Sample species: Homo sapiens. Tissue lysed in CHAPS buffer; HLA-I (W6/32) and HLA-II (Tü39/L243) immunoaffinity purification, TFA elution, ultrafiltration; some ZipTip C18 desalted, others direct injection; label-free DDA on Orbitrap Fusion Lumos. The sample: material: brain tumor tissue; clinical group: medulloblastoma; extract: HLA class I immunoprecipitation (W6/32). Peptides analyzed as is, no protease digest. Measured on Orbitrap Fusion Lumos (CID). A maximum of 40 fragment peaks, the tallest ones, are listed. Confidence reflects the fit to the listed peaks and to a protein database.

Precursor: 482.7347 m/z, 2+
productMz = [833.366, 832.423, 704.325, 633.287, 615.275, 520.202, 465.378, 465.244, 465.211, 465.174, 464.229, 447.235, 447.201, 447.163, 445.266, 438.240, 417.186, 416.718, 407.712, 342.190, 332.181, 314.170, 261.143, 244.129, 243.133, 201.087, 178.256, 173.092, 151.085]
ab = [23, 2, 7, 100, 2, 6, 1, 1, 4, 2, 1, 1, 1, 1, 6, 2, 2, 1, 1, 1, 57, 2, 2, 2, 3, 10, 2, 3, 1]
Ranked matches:
- AFDDAIAEL: 98%
Formula: C43H65N9O16 | Mass error: -0.1 ppm | Share of listed intensity explained: 89% | Bond coverage: 4 of 8 | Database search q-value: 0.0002 | Precursor neutral mass: 963.455 Da | Residues the ladder does not order: A1-A5
Marked peaks:
  173.092 int. AE-CO
  201.087 int. AE
  243.133 y2-H2O
  261.143 y2
  314.170 y3-H2O
  332.181 y3
  445.266 y4
  520.202 b5
  615.275 b6-H2O
  633.287 b6
  704.325 b7
  833.366 b8